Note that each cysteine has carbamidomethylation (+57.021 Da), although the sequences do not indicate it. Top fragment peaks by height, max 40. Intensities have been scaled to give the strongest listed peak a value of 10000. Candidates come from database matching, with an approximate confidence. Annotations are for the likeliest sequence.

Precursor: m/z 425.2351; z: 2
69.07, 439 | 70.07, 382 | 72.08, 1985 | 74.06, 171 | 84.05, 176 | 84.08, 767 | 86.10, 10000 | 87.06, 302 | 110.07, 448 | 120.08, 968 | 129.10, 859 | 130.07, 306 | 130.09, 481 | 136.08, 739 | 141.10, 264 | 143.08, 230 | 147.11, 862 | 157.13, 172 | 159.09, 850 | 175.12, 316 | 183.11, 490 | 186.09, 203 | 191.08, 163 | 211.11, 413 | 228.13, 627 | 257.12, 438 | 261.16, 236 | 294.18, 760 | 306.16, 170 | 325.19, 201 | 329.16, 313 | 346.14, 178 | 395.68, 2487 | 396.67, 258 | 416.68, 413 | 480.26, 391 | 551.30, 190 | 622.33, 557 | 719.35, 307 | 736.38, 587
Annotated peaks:
- y1, 147.11
- y2, 294.18
- y3, 480.26
- y4, 551.30
- y5, 622.33
- y6, 736.38
- b2, 228.13
- y1-H2O, 129.10
- y1-NH3, 130.09
- y6-NH3, 719.35
- b2-NH3, 211.11
- internal AA, 143.08
- internal NA, 186.09
- internal NAA, 257.12
- internal AAW, 329.16
- immonium K-NH3, 84.08
- immonium L/I, 86.10
- immonium N, 87.06
- immonium F, 120.08
- immonium W, 159.09
Top hit: INAAWFK (prob. 0.99)
Modifications: none
Molecular formula: C42H60N10O9
Calculated mass: 848.4545 Da
Mass error: +1.4 ppm
Explained intensity: 67%
Cleavages seen: 6 of 6
Protein: Toll-like receptor 8 (TLR8, Q9NR97)
Protein positions: 302-308

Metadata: This sample is of Homo sapiens origin. Cleavage enzyme: trypsin. The fragmentation method was HCD.